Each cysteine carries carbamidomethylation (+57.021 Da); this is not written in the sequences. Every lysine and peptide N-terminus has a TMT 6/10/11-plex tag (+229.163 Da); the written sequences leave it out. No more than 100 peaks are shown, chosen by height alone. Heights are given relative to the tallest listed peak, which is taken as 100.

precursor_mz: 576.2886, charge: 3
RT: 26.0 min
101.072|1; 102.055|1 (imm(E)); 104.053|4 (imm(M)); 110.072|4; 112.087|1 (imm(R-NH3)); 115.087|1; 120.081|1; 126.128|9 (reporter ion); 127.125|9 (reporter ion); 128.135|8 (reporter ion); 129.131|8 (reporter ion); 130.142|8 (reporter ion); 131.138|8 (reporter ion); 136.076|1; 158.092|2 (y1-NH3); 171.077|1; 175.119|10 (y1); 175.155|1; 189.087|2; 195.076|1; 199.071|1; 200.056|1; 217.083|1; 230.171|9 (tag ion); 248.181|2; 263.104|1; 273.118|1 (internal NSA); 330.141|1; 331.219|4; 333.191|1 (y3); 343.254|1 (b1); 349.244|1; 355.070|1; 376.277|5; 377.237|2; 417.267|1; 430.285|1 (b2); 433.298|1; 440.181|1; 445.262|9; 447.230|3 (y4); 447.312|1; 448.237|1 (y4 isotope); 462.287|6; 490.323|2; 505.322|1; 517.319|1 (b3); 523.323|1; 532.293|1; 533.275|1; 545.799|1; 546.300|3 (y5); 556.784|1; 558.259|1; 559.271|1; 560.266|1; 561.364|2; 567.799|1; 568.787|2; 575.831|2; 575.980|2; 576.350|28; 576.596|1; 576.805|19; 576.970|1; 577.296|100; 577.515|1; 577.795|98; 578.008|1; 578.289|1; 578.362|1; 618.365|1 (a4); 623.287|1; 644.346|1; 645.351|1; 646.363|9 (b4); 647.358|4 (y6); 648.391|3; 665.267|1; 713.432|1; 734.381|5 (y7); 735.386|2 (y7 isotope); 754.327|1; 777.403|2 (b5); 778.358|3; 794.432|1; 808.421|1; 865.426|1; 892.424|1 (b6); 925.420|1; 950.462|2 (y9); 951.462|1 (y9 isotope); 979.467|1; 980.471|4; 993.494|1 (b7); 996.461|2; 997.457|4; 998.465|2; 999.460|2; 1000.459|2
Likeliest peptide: LSSEMN(+0.98)TSTVNSAR (confidence 99%)
Modified residues: deamidation on N6
Theoretical neutral mass: 1725.8406 Da
Error: +1.9 ppm
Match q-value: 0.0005
Neutral mass: 1725.844 Da
Order not fixed by the main ion series: S12-A13

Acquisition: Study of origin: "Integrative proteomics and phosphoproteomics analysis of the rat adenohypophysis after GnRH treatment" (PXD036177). Organism(s): Rattus norvegicus. Sample conditions: material: adenohypophysis; multiplexed conditions: negative control and GnRH (gonadorelin) treated. Proteins were cut into peptides with trypsin. Acquisition details: instrument Q Exactive HF, fragmentation HCD.